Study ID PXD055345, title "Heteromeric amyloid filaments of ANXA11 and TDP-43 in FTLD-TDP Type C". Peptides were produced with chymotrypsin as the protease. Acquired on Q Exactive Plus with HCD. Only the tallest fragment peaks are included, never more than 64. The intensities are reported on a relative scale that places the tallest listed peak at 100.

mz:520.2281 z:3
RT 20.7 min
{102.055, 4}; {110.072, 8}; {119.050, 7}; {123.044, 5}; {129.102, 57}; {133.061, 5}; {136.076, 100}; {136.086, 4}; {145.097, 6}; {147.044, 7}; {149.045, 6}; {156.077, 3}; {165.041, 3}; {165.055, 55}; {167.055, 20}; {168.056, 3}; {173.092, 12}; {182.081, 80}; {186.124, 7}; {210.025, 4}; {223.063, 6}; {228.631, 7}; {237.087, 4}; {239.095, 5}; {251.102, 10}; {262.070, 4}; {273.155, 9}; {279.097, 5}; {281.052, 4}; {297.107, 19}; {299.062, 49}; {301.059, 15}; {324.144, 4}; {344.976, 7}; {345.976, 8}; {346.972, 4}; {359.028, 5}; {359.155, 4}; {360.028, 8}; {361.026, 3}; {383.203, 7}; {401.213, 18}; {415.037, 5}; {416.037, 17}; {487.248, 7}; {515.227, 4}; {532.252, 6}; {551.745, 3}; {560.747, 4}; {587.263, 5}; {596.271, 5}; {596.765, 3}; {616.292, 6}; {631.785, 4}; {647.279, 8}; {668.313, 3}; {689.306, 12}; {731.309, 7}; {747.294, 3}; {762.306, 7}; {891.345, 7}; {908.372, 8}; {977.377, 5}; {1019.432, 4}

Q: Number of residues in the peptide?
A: Length: 14 residues.

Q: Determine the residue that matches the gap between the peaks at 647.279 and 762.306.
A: The spacing comes out at 115.027. That corresponds to aspartate (D), residue mass 115.027.

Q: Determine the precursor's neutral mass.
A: It is 1557.662 Da, since (m/z − 1.00728) × 3 gives that value.

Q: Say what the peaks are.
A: y1 +Y 182.081, y2 +D 297.107, b3 +SGK 273.155, b4 +Q 401.213, b5 +M 532.252, b6 +N(+0.98) 647.279, b6++ 324.144, b7 +D 762.306, b8 +E 891.345, b9 +K 1019.432, b10++ +T 560.747, b11++ +A 596.271, b12++ +A 631.785, b13++ +D 689.306, y2-H2O 279.097, b4-H2O 383.203, b5-NH3 515.227, b10-H2O++ 551.745, b11-H2O++ 587.263, internal-TA-CO 145.097, internal-TA 173.092, internal-GK 186.124, internal-TAAD 359.155, immonium E 102.055, immonium Y 136.076

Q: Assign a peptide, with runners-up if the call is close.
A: SGKQMN(+0.98)DEKTAADY
Confidence: very high, 99%
Alternatives: none close